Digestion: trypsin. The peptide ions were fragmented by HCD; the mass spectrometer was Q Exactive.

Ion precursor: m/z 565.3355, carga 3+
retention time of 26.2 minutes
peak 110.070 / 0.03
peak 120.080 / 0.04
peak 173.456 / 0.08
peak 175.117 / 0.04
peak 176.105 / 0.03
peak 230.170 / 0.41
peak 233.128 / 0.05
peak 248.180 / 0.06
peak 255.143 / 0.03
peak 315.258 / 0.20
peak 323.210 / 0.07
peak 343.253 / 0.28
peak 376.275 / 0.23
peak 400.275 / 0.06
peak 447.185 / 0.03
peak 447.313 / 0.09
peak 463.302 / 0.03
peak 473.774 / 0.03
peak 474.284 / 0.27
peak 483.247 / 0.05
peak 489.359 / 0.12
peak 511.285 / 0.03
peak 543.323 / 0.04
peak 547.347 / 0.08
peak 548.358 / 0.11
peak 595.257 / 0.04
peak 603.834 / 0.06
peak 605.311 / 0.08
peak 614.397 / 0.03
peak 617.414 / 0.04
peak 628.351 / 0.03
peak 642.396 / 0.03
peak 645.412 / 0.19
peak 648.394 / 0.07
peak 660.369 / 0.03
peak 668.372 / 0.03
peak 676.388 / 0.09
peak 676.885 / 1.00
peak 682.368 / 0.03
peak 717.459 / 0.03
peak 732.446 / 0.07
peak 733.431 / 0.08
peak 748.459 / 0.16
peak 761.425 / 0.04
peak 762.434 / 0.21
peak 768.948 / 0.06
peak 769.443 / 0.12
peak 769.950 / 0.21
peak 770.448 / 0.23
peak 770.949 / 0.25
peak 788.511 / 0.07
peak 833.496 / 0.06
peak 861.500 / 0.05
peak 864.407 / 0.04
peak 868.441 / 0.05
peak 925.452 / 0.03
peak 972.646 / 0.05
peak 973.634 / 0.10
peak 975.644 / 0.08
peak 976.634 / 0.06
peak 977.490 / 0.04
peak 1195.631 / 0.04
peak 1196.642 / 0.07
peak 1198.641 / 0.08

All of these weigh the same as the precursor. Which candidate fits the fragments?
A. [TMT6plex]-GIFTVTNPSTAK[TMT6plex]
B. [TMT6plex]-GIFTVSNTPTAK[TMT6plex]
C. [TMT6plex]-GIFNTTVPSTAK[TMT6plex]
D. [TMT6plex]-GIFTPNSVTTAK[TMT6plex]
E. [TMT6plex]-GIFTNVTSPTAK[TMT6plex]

Pick E, [TMT6plex]-GIFTNVTSPTAK[TMT6plex]. In terms of matched b and y ions, the counts are 7 for A, 8 for B, 7 for C, 6 for D and 12 for E.

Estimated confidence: very strong
Marked peaks: 230.170 = tag ion | 376.275 = y(1) | 762.434 = b(5) | 645.412 = y(4) | 548.358 = y(3) | 447.313 = y(2) | 547.347 = b(3) | 648.394 = b(4) | 732.446 = y(5) | 323.210 = y(4)++ | 833.496 = y(6) | 400.275 = b(2) | 861.500 = b(6) | 120.080 = immonium F